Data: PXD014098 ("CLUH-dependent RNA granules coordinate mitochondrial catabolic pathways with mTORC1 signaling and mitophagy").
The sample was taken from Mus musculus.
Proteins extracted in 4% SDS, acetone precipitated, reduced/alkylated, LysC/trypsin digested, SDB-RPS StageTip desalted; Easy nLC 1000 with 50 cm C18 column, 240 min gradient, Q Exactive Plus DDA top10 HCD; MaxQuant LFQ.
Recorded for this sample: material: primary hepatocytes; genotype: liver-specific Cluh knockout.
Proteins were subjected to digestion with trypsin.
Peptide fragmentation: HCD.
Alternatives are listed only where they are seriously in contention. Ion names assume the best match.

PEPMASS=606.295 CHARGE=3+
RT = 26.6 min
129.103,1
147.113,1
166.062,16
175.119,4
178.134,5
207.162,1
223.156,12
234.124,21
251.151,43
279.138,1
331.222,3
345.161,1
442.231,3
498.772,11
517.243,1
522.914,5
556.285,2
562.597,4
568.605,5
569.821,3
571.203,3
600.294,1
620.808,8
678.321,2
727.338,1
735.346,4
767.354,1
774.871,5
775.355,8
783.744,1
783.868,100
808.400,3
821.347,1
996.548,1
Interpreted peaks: y1 (175.119) | y2 (331.222) | y7++ (442.231) | y8 (996.548) | y8++ (498.772) | y9++ (556.285) | y10++ (620.808) | y11++ (678.321) | y12++ (735.346) | y13++ (783.868) | y13+++ (522.914) | y14+++ (568.605) | b2 (251.151) | b7 (821.347) | y13-H2O++ (774.871) | y13-NH3++ (775.355) | a2 (223.156) | prec-H2O+++ (600.294) | internal-PNDED (571.203)
Best candidate: LHPNDEDIHTANERR (99%)
Theoretical neutral mass: 1815.8612 Da; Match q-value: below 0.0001; Stretches of unproven order: H9-E13